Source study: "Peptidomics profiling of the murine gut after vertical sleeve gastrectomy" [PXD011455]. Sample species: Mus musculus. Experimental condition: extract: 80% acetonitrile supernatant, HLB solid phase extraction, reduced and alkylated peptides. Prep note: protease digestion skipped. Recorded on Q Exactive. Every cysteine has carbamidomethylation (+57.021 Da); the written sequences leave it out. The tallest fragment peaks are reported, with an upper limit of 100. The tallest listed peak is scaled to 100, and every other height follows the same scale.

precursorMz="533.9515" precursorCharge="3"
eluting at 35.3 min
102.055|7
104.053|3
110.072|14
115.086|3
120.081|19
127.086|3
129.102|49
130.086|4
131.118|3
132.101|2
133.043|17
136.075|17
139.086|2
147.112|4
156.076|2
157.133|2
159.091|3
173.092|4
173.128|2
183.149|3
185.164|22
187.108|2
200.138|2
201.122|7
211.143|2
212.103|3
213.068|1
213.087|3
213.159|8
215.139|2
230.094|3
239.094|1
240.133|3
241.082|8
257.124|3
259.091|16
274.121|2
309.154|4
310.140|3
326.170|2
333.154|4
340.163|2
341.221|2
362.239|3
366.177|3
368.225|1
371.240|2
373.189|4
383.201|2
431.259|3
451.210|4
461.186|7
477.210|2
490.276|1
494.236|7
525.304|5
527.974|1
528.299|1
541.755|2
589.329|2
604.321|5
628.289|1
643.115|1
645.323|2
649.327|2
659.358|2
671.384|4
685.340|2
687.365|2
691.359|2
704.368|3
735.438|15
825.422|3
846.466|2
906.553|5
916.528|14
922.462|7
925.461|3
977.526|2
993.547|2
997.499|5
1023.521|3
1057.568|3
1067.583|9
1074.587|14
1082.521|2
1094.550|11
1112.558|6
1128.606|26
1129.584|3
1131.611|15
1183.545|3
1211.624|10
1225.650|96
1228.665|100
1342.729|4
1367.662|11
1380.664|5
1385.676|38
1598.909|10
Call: EEIPGPNQPLYSKK
Match probability: 0.99
Competing matches: none
PTMs: none; Monoisotopic mass: 1598.8304 Da; Explained intensity: 36%; Bond coverage: 8 of 13; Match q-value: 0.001; Protein's organism: Mus musculus; Precursor neutral mass: 1598.833 Da
Fragment ions:
- a1, 102.055
- y1-H2O, 129.102
- y1-NH3, 130.086
- Y immonium, 136.075
- y1, 147.112
- b2-H2O, 241.082
- b2, 259.091
- int. PNQ, 340.163
- y3, 362.239
- int. PGPN, 366.177
- y6++, 368.225
- int. PGPNQ, 494.236
- y4, 525.304
- int. PLYSK, 589.329
- y12++, 671.384
- y6, 735.438
- y7-NH3, 846.466
- y9-NH3, 1057.568
- y9, 1074.587
- y10, 1131.611
- y11, 1228.665